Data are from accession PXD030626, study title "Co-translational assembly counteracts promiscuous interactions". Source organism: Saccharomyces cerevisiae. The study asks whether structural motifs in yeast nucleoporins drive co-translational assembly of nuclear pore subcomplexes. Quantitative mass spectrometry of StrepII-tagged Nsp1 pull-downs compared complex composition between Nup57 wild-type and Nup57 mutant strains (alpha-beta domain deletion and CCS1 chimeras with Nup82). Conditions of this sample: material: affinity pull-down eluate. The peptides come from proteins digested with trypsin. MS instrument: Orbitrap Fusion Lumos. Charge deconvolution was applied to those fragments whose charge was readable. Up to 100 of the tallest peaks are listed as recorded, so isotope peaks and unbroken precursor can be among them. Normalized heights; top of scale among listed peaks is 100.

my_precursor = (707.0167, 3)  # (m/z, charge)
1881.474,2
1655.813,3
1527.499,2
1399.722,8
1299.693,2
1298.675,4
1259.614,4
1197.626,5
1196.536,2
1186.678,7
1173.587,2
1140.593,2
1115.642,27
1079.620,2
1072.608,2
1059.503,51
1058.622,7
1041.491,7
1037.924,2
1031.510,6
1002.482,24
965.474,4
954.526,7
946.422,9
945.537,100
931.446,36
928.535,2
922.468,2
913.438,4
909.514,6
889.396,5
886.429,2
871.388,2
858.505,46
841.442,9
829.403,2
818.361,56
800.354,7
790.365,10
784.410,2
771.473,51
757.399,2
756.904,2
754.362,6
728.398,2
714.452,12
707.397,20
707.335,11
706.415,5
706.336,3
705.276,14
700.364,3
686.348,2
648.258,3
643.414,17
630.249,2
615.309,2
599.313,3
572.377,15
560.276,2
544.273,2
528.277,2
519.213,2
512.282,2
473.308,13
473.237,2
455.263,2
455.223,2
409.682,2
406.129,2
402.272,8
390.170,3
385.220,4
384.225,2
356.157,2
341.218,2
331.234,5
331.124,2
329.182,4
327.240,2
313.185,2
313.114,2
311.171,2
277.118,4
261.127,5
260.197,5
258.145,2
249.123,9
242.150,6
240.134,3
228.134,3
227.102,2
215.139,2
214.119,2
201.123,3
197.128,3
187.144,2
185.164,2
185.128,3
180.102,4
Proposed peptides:
1) FEDNTITTGWLDDLITHK (confidence 90%)
Formula: C95H143N23O32 | Explained intensity: 7% | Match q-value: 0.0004 | Source protein: Acetyl-CoA carboxylase (ACC1, Q00955) | Location: 552-569 | Organism: Saccharomyces cerevisiae | Neutral mass: 2118.028 Da
Peak labels: 385.220 -> y3; 841.442 -> y7; 954.526 -> y8; 1197.626 -> y10; 599.313 -> y10++; 1298.675 -> y11; 1399.722 -> y12; 700.364 -> y12++; 756.904 -> y13++; 277.118 -> b2; 249.123 -> a2; 757.399 -> y13++ isotope